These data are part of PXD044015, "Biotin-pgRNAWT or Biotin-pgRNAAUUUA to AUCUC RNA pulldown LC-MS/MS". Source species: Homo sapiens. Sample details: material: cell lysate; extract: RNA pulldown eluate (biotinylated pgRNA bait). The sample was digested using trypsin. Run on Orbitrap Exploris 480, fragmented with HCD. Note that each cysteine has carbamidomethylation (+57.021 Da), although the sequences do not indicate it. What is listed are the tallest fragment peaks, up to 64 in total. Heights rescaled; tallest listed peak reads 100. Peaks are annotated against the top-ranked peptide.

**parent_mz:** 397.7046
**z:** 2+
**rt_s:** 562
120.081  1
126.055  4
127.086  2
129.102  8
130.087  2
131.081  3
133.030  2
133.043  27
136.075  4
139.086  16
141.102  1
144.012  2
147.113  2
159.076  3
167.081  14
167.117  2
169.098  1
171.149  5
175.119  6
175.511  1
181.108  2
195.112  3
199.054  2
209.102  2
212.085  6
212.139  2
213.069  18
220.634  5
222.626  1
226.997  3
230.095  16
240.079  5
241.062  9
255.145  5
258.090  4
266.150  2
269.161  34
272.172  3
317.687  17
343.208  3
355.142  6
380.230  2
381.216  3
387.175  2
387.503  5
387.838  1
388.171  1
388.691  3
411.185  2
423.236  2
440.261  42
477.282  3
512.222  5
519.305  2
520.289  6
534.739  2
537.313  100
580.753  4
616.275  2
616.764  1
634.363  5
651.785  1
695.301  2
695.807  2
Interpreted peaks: 133.043 -> a1 | 141.102 -> int. PA-CO | 167.117 -> int. PP-CO | 169.098 -> int. PA | 175.119 -> y1 | 195.112 -> int. PP | 220.634 -> y4 2+ | 230.095 -> a2 | 240.079 -> b2-H2O | 255.145 -> y2-NH3 | 258.090 -> b2 | 266.150 -> int. PPA | 269.161 -> y5 2+ | 272.172 -> y2 | 317.687 -> y6 2+ | 343.208 -> y3 | 355.142 -> b3 | 423.236 -> y4-NH3 | 440.261 -> y4 | 520.289 -> y5-NH3 | 537.313 -> y5 | 634.363 -> y6
Shortlist:
#1 CPPPAPR: fairly high, 90%
PTMs: only the fixed ones; Elemental formula: C34H55N11O9S; Mass error: +5.2 ppm; Protein match: Keratinocyte proline-rich protein (KPRP, Q5T749); Organism: Homo sapiens